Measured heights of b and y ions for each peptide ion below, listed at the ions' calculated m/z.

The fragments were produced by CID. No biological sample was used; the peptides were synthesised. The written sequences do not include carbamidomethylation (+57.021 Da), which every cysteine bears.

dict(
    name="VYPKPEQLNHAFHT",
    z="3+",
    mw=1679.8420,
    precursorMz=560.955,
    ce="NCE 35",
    ions={202.600: (1, "y3++"), 238.119: (1, "y4++"), 244.647: (1, "b4++"), 257.124: (1, "y2"), 263.139: (6, "b2"), 293.173: (1, "b5++"), 306.648: (1, "y5++"), 360.192: (1, "b3"), 363.670: (1, "y6++"), 404.193: (1, "y3"), 420.212: (1, "y7++"), 421.724: (1, "b7++"), 475.230: (3, "y4"), 478.266: (1, "b8++"), 484.241: (1, "y8++"), 488.287: (1, "b4"), 535.287: (1, "b9++"), 548.762: (3, "y9++"), 597.289: (24, "y10++"), 603.817: (2, "b10++"), 612.289: (1, "y5"), 639.336: (1, "b11++"), 661.336: (2, "y11++"), 709.862: (100, "y12++"), 712.870: (3, "b12++"), 714.382: (1, "b6"), 726.332: (2, "y6"), 781.399: (4, "b13++"), 791.394: (2, "y13++"), 839.416: (1, "y7"), 842.441: (1, "b7"), 955.525: (1, "b8"), 967.474: (1, "y8"), 1069.568: (1, "b9"), 1096.517: (1, "y9"), 1193.570: (2, "y10"), 1206.627: (1, "b10"), 1321.665: (1, "y11"), 1424.732: (1, "b12")}
)

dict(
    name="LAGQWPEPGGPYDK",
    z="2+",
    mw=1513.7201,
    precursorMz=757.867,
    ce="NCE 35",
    ions={242.150: (1, "b3"), 262.140: (1, "y2"), 367.179: (1, "y7++"), 370.208: (5, "b4"), 425.203: (1, "y3"), 480.227: (1, "y9++"), 522.256: (3, "y4"), 556.288: (28, "b5"), 573.267: (6, "y10++"), 579.277: (2, "y5"), 636.299: (1, "y6"), 637.296: (2, "y11++"), 653.341: (2, "b6"), 665.807: (9, "y12++"), 701.325: (4, "y13++"), 733.352: (32, "y7"), 782.383: (17, "b7"), 862.394: (3, "y8"), 879.436: (1, "b8"), 936.457: (1, "b9"), 959.447: (100, "y9"), 993.479: (2, "b10"), 1090.532: (1, "b11"), 1145.526: (25, "y10"), 1253.595: (1, "b12"), 1273.585: (1, "y11"), 1330.606: (1, "y12"), 1368.622: (2, "b13"), 1401.643: (1, "y13")}
)

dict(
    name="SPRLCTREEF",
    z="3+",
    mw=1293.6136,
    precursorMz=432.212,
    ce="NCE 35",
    ions={166.086: (100, "y1"), 171.100: (6, "b3++"), 185.092: (7, "b2"), 227.642: (7, "b4++"), 295.129: (8, "y2"), 307.658: (17, "b5++"), 341.164: (20, "y5++"), 341.193: (20, "b3"), 358.181: (20, "b6++"), 424.171: (33, "y3"), 436.232: (3, "b7++"), 454.277: (11, "b4"), 477.721: (5, "y7++"), 500.753: (45, "b8++"), 580.273: (10, "y4"), 604.298: (46, "y9++"), 614.308: (3, "b5"), 681.320: (28, "y5"), 715.356: (2, "b6"), 841.351: (2, "y6"), 954.435: (1, "y7"), 1000.499: (1, "b8")}
)

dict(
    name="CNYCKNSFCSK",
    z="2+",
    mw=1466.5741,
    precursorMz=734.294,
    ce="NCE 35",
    ions={234.145: (8, "y2"), 275.081: (16, "b2"), 394.175: (25, "y3"), 438.144: (27, "b3"), 464.176: (3, "b7++"), 515.726: (4, "y8++"), 541.244: (14, "y4"), 597.258: (20, "y9++"), 598.175: (20, "b4"), 617.726: (1, "b9++"), 628.276: (35, "y5"), 654.279: (12, "y10++"), 661.242: (11, "b10++"), 726.270: (100, "b5"), 742.319: (34, "y6"), 840.313: (8, "b6"), 870.414: (23, "y7"), 927.345: (10, "b7"), 1030.444: (52, "y8"), 1074.413: (10, "b8"), 1193.508: (32, "y9"), 1234.444: (10, "b9"), 1321.476: (18, "b10")}
)

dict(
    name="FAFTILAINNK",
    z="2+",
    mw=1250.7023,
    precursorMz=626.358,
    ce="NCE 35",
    ions={219.113: (5, "b2"), 261.156: (3, "y2"), 366.181: (5, "b3"), 375.199: (45, "y3"), 393.248: (1, "y7++"), 443.771: (1, "y8++"), 467.229: (9, "b4"), 488.283: (44, "y4"), 517.306: (9, "y9++"), 559.320: (57, "y5"), 580.313: (35, "b5"), 672.404: (100, "y6"), 693.397: (28, "b6"), 764.434: (28, "b7"), 785.488: (19, "y7"), 877.518: (31, "b8"), 886.536: (22, "y8"), 991.561: (4, "b9"), 1033.604: (19, "y9"), 1104.641: (1, "y10"), 1105.604: (3, "b10")}
)

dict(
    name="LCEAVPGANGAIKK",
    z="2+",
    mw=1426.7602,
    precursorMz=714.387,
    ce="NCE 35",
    ions={274.122: (4, "b2"), 275.208: (1, "y2"), 351.219: (1, "y7++"), 388.292: (1, "y3"), 403.165: (3, "b3"), 428.256: (1, "y9++"), 459.329: (1, "y4"), 474.202: (12, "b4"), 477.790: (1, "y10++"), 513.309: (1, "y11++"), 516.350: (1, "y5"), 573.270: (16, "b5"), 577.830: (2, "y12++"), 630.393: (2, "y6"), 641.335: (2, "b13++"), 657.845: (5, "y13++"), 670.323: (4, "b6"), 701.430: (1, "y7"), 727.344: (2, "b7"), 758.452: (3, "y8"), 798.381: (2, "b8"), 855.505: (100, "y9"), 912.424: (1, "b9"), 954.573: (9, "y10"), 969.446: (1, "b10"), 1025.610: (5, "y11"), 1040.483: (1, "b11"), 1153.567: (1, "b12"), 1154.653: (7, "y12"), 1281.662: (1, "b13")}
)